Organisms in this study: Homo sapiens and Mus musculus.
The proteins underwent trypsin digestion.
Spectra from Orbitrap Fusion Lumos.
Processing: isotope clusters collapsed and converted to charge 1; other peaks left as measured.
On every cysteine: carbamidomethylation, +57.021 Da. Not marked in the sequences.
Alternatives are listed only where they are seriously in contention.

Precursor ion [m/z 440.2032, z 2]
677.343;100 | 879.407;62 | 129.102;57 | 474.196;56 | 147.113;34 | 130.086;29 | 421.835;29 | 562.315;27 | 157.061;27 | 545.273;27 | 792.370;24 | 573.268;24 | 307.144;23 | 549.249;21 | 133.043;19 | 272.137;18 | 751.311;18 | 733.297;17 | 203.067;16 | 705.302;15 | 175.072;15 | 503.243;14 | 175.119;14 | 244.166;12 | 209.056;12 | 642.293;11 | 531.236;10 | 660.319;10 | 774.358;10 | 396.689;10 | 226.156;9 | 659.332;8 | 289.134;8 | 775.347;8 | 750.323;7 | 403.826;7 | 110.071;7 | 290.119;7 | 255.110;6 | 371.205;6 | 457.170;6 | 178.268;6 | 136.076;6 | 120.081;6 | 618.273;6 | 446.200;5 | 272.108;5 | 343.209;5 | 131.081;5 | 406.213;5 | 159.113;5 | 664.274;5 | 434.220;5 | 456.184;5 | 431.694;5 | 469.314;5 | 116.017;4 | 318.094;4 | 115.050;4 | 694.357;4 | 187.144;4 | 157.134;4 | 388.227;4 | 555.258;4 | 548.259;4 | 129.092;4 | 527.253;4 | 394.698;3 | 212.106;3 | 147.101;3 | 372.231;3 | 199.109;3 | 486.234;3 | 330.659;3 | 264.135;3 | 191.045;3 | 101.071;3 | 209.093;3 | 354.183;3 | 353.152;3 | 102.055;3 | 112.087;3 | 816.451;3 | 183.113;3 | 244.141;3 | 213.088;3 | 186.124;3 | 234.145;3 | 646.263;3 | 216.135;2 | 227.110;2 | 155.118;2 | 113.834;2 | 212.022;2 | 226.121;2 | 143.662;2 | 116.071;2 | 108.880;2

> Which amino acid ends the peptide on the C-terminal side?
Lysine (K)

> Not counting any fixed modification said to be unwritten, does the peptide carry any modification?
No.

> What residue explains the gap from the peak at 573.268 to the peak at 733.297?
The separation is 160.029, consistent with cysteine (C) with carbamidomethylation at residue mass 160.031.

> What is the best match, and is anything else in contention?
{"SKDNQCK": 0.95}

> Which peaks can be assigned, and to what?
101.071	immonium Q
129.102	y1-18
130.086	y1-17
133.043	immonium C(cam)
147.113	y1
199.109	b2-17
216.135	b2
289.134	y2-18
290.119	y2-17
307.144	y2
396.689	y6(2+)
431.694	precursor-17(2+)
486.234	int KDNQ
531.236	y4-18
545.273	a5
549.249	y4
555.258	b5-18
573.268	b5
646.263	y5-18
664.274	y5
705.302	a6
733.297	b6
774.358	y6-18
775.347	y6-17
792.370	y6
879.407	precursor

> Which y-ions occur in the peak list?
y1, y2, y4, y5 and y6.